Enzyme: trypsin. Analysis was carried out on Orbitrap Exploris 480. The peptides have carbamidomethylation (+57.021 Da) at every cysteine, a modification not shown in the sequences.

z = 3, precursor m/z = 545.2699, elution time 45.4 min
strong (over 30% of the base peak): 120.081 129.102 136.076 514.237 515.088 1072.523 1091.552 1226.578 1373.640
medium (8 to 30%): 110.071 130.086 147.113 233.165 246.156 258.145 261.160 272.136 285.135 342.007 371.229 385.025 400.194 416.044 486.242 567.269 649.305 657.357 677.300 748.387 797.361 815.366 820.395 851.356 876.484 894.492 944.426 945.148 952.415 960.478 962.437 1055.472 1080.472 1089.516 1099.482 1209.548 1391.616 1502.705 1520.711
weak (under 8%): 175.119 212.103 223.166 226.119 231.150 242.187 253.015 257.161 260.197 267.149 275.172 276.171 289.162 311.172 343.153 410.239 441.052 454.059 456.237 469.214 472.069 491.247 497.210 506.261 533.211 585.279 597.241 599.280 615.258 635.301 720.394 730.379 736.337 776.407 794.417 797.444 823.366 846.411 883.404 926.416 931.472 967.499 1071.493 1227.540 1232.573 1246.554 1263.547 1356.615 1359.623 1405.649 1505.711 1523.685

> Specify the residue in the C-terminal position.
K, that is, lysine.

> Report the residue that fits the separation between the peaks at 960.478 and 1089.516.
For a gap of 129.038, the match is glutamate (E), with residue mass 129.043.

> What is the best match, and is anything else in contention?
LFFHETRPDSEQK
ID confidence: confident

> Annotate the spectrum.
147.113  y1
275.172  y2
491.247  y4
960.478  y8
1089.516  y9
1226.578  y10
1373.640  y11
1520.711  y12
261.160  b2
931.472  b7
1359.623  b11
129.102  y1-H2O
130.086  y1-NH3
257.161  y2-H2O
258.145  y2-NH3
1071.493  y9-H2O
1209.548  y10-NH3
1356.615  y11-NH3
1502.705  y12-H2O
506.261  b8-NH3^2+
233.165  a2
110.071  immonium H
120.081  immonium F

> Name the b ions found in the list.
b2, b7 and b11.

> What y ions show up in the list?
y1, y2, y4, y8, y9, y10, y11 and y12.

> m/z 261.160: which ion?
Ion b2 is the peak at m/z 261.160: the first 2 residues (LF), charge 1+.

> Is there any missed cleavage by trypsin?
The peptide contains none.